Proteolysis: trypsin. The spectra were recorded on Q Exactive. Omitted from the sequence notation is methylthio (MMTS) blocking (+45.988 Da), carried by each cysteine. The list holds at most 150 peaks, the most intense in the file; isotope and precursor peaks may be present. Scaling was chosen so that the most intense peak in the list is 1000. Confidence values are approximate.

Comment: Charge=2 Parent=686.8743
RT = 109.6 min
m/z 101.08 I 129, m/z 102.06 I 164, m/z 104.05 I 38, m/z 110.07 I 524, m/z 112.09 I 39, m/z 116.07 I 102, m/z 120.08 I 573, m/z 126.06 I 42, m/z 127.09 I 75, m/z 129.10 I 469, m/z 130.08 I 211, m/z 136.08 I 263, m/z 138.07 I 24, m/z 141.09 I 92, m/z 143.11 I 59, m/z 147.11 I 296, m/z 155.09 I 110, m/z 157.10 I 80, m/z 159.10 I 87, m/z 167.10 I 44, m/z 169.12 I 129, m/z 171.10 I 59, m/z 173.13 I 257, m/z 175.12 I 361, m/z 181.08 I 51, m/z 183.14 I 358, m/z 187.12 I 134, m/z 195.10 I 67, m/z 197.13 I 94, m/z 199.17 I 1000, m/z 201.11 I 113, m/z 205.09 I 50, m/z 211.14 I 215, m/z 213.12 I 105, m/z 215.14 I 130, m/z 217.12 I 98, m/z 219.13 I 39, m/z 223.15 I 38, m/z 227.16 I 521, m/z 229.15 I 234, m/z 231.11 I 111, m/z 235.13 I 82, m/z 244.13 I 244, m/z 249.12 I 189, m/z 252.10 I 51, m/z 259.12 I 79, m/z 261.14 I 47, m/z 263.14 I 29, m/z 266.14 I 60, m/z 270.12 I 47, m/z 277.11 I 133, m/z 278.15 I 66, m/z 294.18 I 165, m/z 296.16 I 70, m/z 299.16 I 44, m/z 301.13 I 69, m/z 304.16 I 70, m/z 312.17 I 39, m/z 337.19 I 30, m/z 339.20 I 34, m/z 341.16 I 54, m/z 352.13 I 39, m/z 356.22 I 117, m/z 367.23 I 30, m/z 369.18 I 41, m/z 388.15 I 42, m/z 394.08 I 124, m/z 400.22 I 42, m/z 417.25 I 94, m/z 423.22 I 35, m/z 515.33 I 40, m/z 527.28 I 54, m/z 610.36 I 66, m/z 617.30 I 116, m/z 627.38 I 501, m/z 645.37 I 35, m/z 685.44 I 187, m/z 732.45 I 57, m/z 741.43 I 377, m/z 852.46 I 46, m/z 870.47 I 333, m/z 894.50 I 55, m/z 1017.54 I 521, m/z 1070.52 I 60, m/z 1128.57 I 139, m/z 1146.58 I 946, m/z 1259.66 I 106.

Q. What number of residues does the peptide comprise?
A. Peptide length = 11 residues.

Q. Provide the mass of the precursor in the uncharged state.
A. The expression (m/z − 1.00728) × 2 evaluates to 1371.734 Da.

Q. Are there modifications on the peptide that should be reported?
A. No, nothing to report.

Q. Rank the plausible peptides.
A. IIEFENPIIER (99%)

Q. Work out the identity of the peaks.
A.
102.06  immonium E
120.08  immonium F
175.12  y1
304.16  y2
356.22  b3
400.22  y3-NH3
417.25  y3
610.36  y5-NH3
627.38  y5
741.43  y6
852.46  y7-H2O
870.47  y7
1017.54  y8
1128.57  y9-H2O
1146.58  y9
1259.66  y10

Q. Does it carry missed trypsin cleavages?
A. Missed cleavages: none.

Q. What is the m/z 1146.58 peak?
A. Peak at m/z 1146.58, assigned y9: the last 9 residues (EFENPIIER), charge 1+.

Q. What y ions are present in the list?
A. y1, y2, y3, y5, y6, y7, y8, y9 and y10.

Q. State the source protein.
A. Ferric uptake regulation protein (fur, A8FKI7), residues 111 to 121.